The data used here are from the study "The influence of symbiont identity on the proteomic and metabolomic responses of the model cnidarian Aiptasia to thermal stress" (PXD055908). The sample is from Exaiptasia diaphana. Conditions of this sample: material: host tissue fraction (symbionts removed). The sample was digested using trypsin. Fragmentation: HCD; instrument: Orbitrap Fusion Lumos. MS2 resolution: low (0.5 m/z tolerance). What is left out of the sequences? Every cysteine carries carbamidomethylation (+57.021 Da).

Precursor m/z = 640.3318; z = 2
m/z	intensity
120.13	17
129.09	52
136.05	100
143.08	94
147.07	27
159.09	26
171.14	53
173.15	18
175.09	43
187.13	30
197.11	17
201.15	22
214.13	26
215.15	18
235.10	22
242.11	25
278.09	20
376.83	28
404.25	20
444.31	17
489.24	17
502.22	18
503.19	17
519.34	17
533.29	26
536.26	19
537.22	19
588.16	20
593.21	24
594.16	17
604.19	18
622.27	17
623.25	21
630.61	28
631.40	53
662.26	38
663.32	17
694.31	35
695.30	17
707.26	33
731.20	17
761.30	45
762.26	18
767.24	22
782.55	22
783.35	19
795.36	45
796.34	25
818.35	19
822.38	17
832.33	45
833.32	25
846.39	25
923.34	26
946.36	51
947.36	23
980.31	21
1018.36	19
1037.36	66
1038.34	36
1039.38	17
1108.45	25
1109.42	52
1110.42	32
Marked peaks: y1-H2O 129.09; immonium Y 136.05; a2 143.08; y1 147.07; b2 171.14; y4 404.25; b5-NH3 502.22; y5 533.29; precursor-H2O^2 631.40; y6 662.26; y6 13C 663.32; y7 761.30; y7 13C 762.26; y8 832.33; y8 13C 833.32; y9 946.36; y9 13C 947.36; y10 1109.42; y10 13C 1110.42
Best hit: AVYNAVEEGVTK
Est. probability: 99%
Mass error: +2.7 ppm; Share of listed intensity explained: 42%; Species: Exaiptasia diaphana; Order not shown by the fragments: A1-V2, G9-T11